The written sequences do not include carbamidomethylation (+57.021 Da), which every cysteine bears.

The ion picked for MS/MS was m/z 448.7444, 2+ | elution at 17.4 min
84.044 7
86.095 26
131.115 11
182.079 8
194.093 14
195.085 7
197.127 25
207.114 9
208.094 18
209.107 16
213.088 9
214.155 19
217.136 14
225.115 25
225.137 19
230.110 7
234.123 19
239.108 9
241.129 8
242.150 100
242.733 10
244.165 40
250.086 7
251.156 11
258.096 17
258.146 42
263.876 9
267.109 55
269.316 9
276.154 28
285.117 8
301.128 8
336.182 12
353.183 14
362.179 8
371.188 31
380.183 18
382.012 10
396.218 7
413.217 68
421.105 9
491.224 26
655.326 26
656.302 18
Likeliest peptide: LQELHEK, probability 0.75; alternatively none of these, probability 0.25
Precursor neutral mass: 895.474 Da
Fragment assignments:
84.044 7 E-H2O immonium
86.095 26 L/I immonium
131.115 11 none
182.079 8 none
194.093 14 none
195.085 7 none
197.127 25 none
207.114 9 none
208.094 18 none
209.107 16 none
213.088 9 none
214.155 19 a(2)+
217.136 14 none
225.115 25 none
225.137 19 none
230.110 7 none
234.123 19 none
239.108 9 none
241.129 8 none
242.150 100 b(2)+
242.733 10 none
244.165 40 none
250.086 7 none
251.156 11 none
258.096 17 none
258.146 42 y(2)-H2O+
263.876 9 none
267.109 55 none
269.316 9 none
276.154 28 y(2)+
285.117 8 none
301.128 8 none
336.182 12 none
353.183 14 b(3)-H2O+
362.179 8 none
371.188 31 b(3)+
380.183 18 none
382.012 10 none
396.218 7 none
413.217 68 y(3)+
421.105 9 none
491.224 26 none
655.326 26 none
656.302 18 none

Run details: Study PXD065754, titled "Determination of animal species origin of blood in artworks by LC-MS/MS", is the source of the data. Recorded for this sample: extract: tryptic peptide digest. Digested with trypsin. Acquired on timsTOF HT.